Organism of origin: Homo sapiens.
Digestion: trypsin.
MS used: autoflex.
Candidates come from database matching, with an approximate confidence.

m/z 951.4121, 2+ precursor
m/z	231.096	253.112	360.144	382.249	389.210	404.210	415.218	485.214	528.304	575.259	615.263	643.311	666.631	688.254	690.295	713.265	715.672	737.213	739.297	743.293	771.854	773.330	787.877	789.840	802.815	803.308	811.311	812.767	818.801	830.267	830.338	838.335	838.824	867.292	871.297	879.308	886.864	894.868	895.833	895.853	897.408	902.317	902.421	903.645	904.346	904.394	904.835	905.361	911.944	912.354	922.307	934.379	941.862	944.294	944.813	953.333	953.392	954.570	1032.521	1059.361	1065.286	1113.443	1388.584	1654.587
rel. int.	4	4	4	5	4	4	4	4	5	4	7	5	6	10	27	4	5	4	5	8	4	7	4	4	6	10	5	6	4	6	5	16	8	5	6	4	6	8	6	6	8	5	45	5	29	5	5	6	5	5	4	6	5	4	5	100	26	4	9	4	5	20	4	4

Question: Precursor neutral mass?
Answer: 1900.810 Da, obtained as 2 × (m/z − 1.00728).

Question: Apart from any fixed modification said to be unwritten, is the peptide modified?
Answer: Yes (carbamidomethylation on C6 and phosphorylation on T11).

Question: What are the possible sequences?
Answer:
* LLATEC(cam)TGGKT(ph)PDSEDK: 0.98

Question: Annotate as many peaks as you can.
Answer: 415.22 [int. LATE] | 528.30 [b5] | 690.30 [y6] | 743.29 [y13-H2O++] | 771.85 [b15-H3PO4++] | 773.33 [y7-H3PO4] | 802.82 [y14++] | 838.34 [y15++] | 871.30 [y7] | 894.87 [y16++] | 902.42 [precursor-H3PO4++] | 1113.44 [y10]

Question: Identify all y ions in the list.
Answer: y6, y7, y10, y14, y15 and y16.

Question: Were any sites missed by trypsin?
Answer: 1 in total, after K10.

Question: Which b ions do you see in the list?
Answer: b5.

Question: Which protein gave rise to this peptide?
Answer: DENN domain-containing protein 4C (DENND4C, Q5VZ89), residues 1206 to 1222.